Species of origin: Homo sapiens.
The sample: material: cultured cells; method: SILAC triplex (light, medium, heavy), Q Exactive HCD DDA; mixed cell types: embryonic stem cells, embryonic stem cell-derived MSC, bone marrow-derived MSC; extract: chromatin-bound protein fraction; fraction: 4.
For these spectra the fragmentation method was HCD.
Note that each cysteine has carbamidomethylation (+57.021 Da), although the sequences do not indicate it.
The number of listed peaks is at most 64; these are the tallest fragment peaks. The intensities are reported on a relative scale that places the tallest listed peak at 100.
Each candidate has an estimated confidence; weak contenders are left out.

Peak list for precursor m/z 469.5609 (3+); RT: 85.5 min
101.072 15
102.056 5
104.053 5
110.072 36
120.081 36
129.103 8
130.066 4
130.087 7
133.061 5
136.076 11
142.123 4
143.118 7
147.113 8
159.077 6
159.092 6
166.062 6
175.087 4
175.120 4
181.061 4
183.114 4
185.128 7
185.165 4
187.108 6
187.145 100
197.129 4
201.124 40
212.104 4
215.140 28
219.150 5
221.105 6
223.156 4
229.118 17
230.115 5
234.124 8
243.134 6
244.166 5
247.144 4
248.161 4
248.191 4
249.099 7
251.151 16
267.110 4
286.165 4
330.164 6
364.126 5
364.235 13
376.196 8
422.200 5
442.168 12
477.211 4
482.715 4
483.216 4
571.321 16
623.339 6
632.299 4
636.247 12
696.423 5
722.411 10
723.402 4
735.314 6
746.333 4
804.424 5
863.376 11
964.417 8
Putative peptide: TLDLTGAVGHHGDN
Probability correct: 0.99
Modifications: none | Molecular formula: C58H91N19O22 | Calculated monoisotopic mass: 1405.6586 Da | Explained intensity: 39% | Protein match: Sec1 family domain-containing protein 2 (SCFD2, Q8WU76) | Position in protein: 275-288 | Neutral mass: 1405.661 Da
Peak assignments:
imm. H	110.072
y1	133.061
a2	187.145
b2-H2O	197.129
int(TGA-H2O)	212.104
b2	215.140
int(TGA)	230.115
b3	330.164
y4	442.168
y10^2+	482.715
y10^2+ iso1	483.216
y6	636.247
y7	735.314
y9	863.376
y10	964.417